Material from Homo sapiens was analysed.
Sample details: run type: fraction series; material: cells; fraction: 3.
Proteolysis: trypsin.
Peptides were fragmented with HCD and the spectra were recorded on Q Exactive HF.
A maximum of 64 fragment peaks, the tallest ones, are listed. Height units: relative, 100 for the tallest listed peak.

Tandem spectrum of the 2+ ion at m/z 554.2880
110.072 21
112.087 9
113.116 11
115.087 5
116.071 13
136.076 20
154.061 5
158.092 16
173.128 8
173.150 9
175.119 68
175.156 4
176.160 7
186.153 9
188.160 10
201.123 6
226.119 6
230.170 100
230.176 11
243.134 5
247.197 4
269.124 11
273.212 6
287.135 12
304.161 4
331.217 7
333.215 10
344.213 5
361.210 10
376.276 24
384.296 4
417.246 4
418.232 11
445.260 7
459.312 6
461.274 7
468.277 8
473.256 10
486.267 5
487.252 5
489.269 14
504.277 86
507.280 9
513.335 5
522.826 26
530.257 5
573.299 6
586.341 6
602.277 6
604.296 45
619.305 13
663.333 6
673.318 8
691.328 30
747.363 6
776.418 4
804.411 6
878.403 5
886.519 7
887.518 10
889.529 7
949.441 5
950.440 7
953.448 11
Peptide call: (+229.16)-GMEGSLER - 70%; else (+229.16)-MDQISER - 25%
More than one peptide fits the precursor and some of the fragments.
Ions assigned under the best match: 175.119 -> y1, 304.161 -> y2, 417.246 -> y3, 504.277 -> y4, 418.232 -> b2, 604.296 -> b4, 691.328 -> b5, 804.411 -> b6, 158.092 -> y1-NH3, 287.135 -> y2-NH3, 486.267 -> y4-H2O, 487.252 -> y4-NH3, 673.318 -> b5-H2O, 663.333 -> a5, 776.418 -> a6, 112.087 -> R-NH3 immonium, 230.170 -> cleaved tag